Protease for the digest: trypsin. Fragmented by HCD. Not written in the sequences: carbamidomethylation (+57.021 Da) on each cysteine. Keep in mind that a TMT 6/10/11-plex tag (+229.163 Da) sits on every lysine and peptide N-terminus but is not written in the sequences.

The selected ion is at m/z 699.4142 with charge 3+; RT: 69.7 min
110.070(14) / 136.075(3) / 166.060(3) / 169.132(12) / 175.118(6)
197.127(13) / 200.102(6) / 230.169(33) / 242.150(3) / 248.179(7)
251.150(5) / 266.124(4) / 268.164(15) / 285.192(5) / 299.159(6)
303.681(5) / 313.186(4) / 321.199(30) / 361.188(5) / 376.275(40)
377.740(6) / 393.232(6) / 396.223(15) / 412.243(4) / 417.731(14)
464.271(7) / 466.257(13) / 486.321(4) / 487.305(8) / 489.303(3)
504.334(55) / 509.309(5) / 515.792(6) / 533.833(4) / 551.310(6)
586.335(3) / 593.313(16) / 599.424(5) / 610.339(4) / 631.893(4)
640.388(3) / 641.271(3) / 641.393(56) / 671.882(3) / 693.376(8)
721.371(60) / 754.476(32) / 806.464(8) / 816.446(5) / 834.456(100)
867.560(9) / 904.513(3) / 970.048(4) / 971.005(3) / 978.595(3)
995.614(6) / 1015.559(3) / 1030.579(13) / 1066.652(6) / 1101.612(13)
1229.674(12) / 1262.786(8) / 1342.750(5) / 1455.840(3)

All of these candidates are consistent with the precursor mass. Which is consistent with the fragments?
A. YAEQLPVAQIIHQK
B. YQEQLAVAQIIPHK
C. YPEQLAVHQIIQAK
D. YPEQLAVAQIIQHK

A, YAEQLPVAQIIHQK.

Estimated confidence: confident
Assignments:
  376.275 y1 +K
  504.334 y2 +Q
  641.393 y3 +H
  321.199 y3^2
  754.476 y4 +I
  377.740 y4^2
  867.560 y5 +I
  995.614 y6 +Q
  1066.652 y7 +A
  533.833 y7^2
  1262.786 y9 +PV
  631.893 y9^2
  393.232 b1 +Y
  464.271 b2 +A
  593.313 b3 +E
  721.371 b4 +Q
  834.456 b5 +L
  1030.579 b7 +PV
  1101.612 b8 +A
  1229.674 b9 +Q
  1342.750 b10 +I
  1455.840 b11 +I
  486.321 y2-H2O
  487.305 y2-NH3
  978.595 y6-NH3
  816.446 b5-H2O
  693.376 a4
  806.464 a5
  169.132 int(PV-CO)
  197.127 int(PV)
  200.102 int(AQ)
  242.150 int(QL)
  251.150 int(IH)
  266.124 int(HQ)
  268.164 int(PVA)
  313.186 int(AQI)
  396.223 int(PVAQ)
  509.309 int(PVAQI)
  110.070 imm. H
  136.075 imm. Y
  230.169 tag ion